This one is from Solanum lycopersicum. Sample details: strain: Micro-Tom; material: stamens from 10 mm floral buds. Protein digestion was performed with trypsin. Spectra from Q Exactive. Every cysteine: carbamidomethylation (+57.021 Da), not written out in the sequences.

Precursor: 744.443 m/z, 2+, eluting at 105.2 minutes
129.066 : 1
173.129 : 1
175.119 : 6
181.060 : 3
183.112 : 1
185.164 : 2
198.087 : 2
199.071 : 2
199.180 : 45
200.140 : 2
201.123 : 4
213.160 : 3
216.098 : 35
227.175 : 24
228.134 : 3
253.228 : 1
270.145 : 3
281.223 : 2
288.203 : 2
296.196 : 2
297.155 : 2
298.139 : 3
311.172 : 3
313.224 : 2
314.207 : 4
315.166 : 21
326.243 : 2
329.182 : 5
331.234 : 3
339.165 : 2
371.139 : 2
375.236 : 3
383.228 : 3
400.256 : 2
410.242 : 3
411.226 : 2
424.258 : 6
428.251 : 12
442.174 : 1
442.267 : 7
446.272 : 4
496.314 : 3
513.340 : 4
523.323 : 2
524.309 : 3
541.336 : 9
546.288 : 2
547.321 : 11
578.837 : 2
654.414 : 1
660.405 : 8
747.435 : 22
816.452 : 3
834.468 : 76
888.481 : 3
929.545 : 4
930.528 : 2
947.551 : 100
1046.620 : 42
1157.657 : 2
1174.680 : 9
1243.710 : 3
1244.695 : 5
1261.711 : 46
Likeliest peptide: LISQVISSLTASLR
Posterior probability: 0.99
Modified residues: none; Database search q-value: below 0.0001; Order not shown by the fragments: none
Peak labels: IS-CO internal at 173.13, y1 at 175.12, IS-H2O internal at 183.11, VI-CO internal at 185.16, SQ-H2O internal at 198.09, a2 at 199.18, QV-CO internal at 200.14, IS internal at 201.12, VI internal at 213.16, SQ internal at 216.10, b2 at 227.18, QV internal at 228.13, y2 at 288.20, b3-H2O at 296.20, SQV-H2O internal at 297.16, ISQ-H2O internal at 311.17, b3 at 314.21, SQV internal at 315.17, ISQ internal at 329.18, y3 at 375.24, b4-H2O at 424.26, ISQV internal at 428.25, b4 at 442.27, y4 at 446.27, a5 at 513.34, b5-H2O at 523.32, b5-NH3 at 524.31, b5 at 541.34, y5 at 547.32, y11-H2O++ at 578.84, b6 at 654.41, y6 at 660.41, y7 at 747.44, y8-H2O at 816.45, y8 at 834.47, y9-H2O at 929.55, y9-NH3 at 930.53, y9 at 947.55, y10 at 1046.62, y11-NH3 at 1157.66, y11 at 1174.68, y12-H2O at 1243.71, y12-NH3 at 1244.70, y12 at 1261.71